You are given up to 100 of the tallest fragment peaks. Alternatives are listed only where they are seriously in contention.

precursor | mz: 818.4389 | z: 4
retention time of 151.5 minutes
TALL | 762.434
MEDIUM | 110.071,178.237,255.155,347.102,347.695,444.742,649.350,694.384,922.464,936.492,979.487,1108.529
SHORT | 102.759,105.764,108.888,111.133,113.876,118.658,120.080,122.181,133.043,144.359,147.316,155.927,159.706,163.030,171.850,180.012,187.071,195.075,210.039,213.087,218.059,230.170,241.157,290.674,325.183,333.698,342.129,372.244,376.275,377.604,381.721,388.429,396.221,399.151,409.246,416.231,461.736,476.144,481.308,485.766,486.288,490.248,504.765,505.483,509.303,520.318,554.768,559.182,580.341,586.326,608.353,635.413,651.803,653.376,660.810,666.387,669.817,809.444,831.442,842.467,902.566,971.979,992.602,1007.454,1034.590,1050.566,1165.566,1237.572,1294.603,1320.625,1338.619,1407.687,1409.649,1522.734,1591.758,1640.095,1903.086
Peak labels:
y5 653.376
y8 936.492
y10 1108.529
y10 2+ 554.768
y11 1165.566
y12 1294.603
y13 1407.687
y18 2+ 971.979
b2 372.244
b3 509.303
b3 2+ 255.155
b4 580.341
b4 2+ 290.674
b5 694.384
b5 2+ 347.695
b6 2+ 396.221
b7 2+ 444.742
b10 2+ 608.353
a3 481.308
a5 666.387
internal DPAD 399.151
internal PPTL 409.246
internal PPTLLL 635.413
internal PVAHML 649.350
immonium H 110.071
immonium F 120.080
whole tag 230.170
Proposed peptide: [TMT6plex]-AAHANPPTLLLPVAHMLEGGDPADFAFLR
P(correct): 99%
Close rivals: none in contention
Modifications: a TMT 6/10/11-plex tag on the N-terminus
Formula: C147[13C]4H233N38[15N]O40S
Calculated monoisotopic mass: 3269.7222 Da
Mass error: +1.3 ppm
Explained intensity: 41%
Bond coverage: 14 of 28
From protein: Mannosyl-oligosaccharide glucosidase (MOGS, A0ABI7Y258)
Protein positions: 506-534
Taxon: Felis catus
Precursor neutral mass: 3269.726 Da

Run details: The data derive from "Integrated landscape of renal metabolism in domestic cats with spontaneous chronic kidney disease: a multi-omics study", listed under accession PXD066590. The sample under study is from Felis catus. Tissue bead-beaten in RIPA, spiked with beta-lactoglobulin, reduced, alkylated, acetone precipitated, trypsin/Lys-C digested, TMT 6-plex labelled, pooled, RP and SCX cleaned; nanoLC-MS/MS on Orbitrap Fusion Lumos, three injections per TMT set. Conditions of this sample: material: kidney medulla. Peptides were produced with trypsin as the protease. Recorded on Orbitrap Fusion Lumos.